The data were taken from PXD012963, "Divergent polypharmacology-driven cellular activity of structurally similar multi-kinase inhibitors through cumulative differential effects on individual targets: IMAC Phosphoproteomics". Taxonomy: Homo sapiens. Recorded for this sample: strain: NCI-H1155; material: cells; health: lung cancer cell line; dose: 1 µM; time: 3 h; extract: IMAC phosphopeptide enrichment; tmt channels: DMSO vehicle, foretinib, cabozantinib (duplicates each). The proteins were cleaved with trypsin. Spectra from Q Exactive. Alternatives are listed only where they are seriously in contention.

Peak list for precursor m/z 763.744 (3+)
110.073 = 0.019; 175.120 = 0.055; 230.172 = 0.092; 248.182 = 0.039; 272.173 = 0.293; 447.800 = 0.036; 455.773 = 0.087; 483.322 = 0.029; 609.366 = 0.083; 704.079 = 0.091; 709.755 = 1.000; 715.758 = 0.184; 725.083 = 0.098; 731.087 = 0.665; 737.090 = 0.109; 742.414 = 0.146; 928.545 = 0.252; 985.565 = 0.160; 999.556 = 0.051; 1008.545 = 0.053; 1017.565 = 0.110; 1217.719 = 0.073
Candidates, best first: {"[TMT6plex]-K[TMT6plex]HGLAHDEM[Oxidation]K[TMT6plex]S[Phospho]PR": "90%"}
PTMs: a TMT 6/10/11-plex tag on the N-terminus, a TMT 6/10/11-plex tag on K1, oxidation on M9, a TMT 6/10/11-plex tag on K10 and phosphorylation on S11; Chemical formula: C87[13C]12H165N25[15N]3O29PS; Matched intensity: 40%; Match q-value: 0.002; Precursor neutral mass: 2288.210 Da
Ions assigned:
y(1) 175.120
y(2) 272.173
b(4)²⁺ 447.800
b(5)²⁺ 483.322
b(7) 1217.719
b(7)²⁺ 609.366
p-H3PO4³⁺ 731.087
p-CH4SO³⁺ 742.414
imm H 110.073
cleaved tag 230.172